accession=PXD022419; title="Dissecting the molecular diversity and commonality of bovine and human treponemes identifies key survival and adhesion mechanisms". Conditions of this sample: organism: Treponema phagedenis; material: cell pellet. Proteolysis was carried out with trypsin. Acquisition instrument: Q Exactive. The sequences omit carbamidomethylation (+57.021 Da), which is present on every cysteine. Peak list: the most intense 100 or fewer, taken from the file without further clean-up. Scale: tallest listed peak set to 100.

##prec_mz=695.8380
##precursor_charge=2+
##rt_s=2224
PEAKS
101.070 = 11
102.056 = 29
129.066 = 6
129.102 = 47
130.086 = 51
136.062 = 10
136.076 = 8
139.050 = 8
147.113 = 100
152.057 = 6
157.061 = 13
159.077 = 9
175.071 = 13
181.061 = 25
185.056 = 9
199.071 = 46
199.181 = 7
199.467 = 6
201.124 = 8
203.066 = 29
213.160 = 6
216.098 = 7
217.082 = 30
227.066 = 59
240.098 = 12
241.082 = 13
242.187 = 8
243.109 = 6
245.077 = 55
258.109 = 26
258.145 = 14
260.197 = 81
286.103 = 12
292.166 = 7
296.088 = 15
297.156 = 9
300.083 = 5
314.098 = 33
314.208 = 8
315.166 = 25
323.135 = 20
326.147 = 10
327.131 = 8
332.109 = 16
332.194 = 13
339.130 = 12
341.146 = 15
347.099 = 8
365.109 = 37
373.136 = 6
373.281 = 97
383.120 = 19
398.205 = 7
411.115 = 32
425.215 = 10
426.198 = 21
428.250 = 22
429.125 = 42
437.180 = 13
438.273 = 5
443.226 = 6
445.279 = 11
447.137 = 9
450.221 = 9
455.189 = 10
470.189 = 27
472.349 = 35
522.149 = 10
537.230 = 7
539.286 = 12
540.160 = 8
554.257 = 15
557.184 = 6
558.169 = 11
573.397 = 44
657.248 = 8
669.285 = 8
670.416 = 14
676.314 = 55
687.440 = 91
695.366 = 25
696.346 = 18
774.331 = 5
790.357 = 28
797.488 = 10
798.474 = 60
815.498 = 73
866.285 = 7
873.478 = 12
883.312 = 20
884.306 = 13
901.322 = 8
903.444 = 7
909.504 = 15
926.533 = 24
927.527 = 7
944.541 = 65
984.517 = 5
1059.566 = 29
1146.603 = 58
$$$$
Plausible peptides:
1. EDSDEQNTVLLK (prob. 0.99)
Modified residues: none | Theoretical neutral mass: 1389.6624 Da | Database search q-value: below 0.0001 | Stretches of unproven order: E1-D2
Assignments: 147.113 y1+, 373.281 y3+, 687.440 y6+, 260.197 y2+, 815.498 y7+, 944.541 y8+, 798.474 y7-NH3+, 227.066 b2-H2O+, 1146.603 y10+, 245.077 b2+, 130.086 y1-NH3+, 129.102 y1-H2O+, 573.397 y5+, 429.125 b4-H2O+, 472.349 y4+, 314.098 b3-H2O+, 217.082 a2+, 102.056 a1+, 203.066 internal-DS, 1059.566 y9+, 258.109 internal-EQ, 315.166 internal-NTV, 926.533 y8-H2O+, 428.250 internal-NTVL, 332.109 b3+, 670.416 y6-NH3+, 175.071 internal-DS-CO, 240.098 internal-EQ-H2O, 558.169 b5-H2O+, 101.070 immonium Q, 797.488 y7-H2O+, 185.056 internal-DS-H2O, 297.156 internal-NTV-H2O, 447.137 b4+, 901.322 b8-H2O+, 242.187 y2-H2O+, 201.124 internal-TV, 314.208 internal-TVL, 216.098 internal-NT, 213.160 internal-VL, 373.136 internal-DEQ, 443.226 internal-QNTV, 243.109 internal-QN
Another precursor seems to contribute: TGVMQNNSIINAK/2 at m/z 695.36, with 159.077 b2+, 258.145 b3+, 332.194 y3+, 445.279 y4+, 873.478 y8+